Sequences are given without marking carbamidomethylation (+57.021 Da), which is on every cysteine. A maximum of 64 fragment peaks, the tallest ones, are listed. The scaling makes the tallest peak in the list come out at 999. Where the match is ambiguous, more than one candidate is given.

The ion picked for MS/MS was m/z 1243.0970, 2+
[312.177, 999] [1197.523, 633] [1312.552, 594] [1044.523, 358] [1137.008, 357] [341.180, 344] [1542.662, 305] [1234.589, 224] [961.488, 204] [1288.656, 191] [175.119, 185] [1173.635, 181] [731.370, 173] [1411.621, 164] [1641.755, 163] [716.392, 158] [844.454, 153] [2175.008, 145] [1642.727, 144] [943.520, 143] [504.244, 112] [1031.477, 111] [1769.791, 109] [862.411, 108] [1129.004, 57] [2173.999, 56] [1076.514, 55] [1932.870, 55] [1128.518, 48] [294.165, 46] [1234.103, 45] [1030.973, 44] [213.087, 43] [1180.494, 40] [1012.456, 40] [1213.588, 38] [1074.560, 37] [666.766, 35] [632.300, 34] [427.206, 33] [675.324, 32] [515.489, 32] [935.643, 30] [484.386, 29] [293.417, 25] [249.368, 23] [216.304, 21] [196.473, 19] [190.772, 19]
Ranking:
* VLPDKYQVMVN(+0.98)GQSSYTFDHR 0.99
Modified residues: deamidation on N11
Molecular formula: C110H165N29O35S
Explained intensity: 80%
Bond coverage: 14 of 20
Source protein: Galectin-10 (CLC, Q05315)
Location: 95-115
Residues whose order the peaks leave open: V1-L2, P3-D4, G12-Q13, S14-Y16, T17-F18
Peak identities:
[312.177, 999] [y2+] [1197.523, 633] [y10+] [1312.552, 594] [y11+] [1044.523, 358] [unassigned] [1137.008, 357] [y19++] [341.180, 344] [int(PDK)] [1542.662, 305] [y13+] [1234.589, 224] [precursor-NH3++] [961.488, 204] [unassigned] [1288.656, 191] [b11+] [175.119, 185] [y1+] [1173.635, 181] [b10+] [731.370, 173] [int(PDKYQV)] [1411.621, 164] [y12+] [1641.755, 163] [y14+] [716.392, 158] [b6+] [844.454, 153] [b7+] [2175.008, 145] [unassigned] [1642.727, 144] [unassigned] [943.520, 143] [b8+] [504.244, 112] [int(PDKY)] [1031.477, 111] [unassigned] [1769.791, 109] [y15+] [862.411, 108] [unassigned] [1129.004, 57] [unassigned] [2173.999, 56] [b19+] [1076.514, 55] [unassigned] [1932.870, 55] [y16+] [1128.518, 48] [y19-NH3++] [294.165, 46] [y2-H2O+] [1234.103, 45] [precursor-H2O++] [1030.973, 44] [y17++] [213.087, 43] [int(PD)] [1180.494, 40] [y10-NH3+] [1012.456, 40] [y8+] [1213.588, 38] [unassigned] [1074.560, 37] [b9+] [666.766, 35] [unassigned] [632.300, 34] [int(PDKYQ)] [427.206, 33] [y3+] [675.324, 32] [y5+] [515.489, 32] [unassigned] [935.643, 30] [unassigned] [484.386, 29] [unassigned] [293.417, 25] [unassigned] [249.368, 23] [unassigned] [216.304, 21] [unassigned] [196.473, 19] [unassigned] [190.772, 19] [unassigned]

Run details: Derived from Homo sapiens. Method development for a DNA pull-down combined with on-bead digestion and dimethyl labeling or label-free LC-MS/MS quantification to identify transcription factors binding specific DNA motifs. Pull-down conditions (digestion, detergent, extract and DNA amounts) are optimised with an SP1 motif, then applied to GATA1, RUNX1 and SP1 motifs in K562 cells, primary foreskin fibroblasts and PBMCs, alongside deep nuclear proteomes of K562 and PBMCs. Conditions of this sample: material: peripheral blood mononuclear cell nuclear extract; treatment: none (nuclear proteome); extract: nuclear extract, FASP digest; method: label-free, SAX fractionation; fraction: SAX pH 6. Precursor fragmentation: HCD.